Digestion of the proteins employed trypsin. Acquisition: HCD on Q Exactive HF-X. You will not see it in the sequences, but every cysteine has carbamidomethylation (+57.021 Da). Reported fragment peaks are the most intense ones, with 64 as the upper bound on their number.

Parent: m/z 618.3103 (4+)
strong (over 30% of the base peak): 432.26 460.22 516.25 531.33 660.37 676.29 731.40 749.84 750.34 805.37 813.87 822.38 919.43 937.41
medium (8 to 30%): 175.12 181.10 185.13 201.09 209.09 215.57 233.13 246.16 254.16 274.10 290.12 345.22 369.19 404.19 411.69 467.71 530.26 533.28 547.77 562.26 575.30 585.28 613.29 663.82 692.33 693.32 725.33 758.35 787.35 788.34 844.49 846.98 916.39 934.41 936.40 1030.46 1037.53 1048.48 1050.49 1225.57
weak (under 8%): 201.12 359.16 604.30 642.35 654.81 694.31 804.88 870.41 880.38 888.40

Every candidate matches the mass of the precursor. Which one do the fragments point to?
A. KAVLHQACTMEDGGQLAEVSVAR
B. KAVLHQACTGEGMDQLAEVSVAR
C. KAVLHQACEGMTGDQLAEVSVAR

KAVLHQACEGMTGDQLAEVSVAR, candidate C.

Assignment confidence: 99%
Annotated peaks:
- 731.40: y7
- 805.37: b15-NH3++
- 660.37: y6
- 531.33: y5
- 432.26: y4
- 813.87: b15++
- 749.84: b14++
- 613.29: b11++
- 547.77: b10++
- 663.82: b12++
- 844.49: y8
- 175.12: y1
- 274.10: internal TGD
- 246.16: y2
- 290.12: internal GMT
- 692.33: b13++
- 1037.53: b9
- 1225.57: b11
- 201.09: internal AE
- 345.22: y3
- 870.41: b16++
- 654.81: b12-H2O++
- 888.40: y17-H2O++
- 604.30: b17+++
Apparently also in the isolation window: ALIGEGYPEER (2+), giving b2 185.13, y4 530.26, y5 693.32, y6 750.34, y8 936.40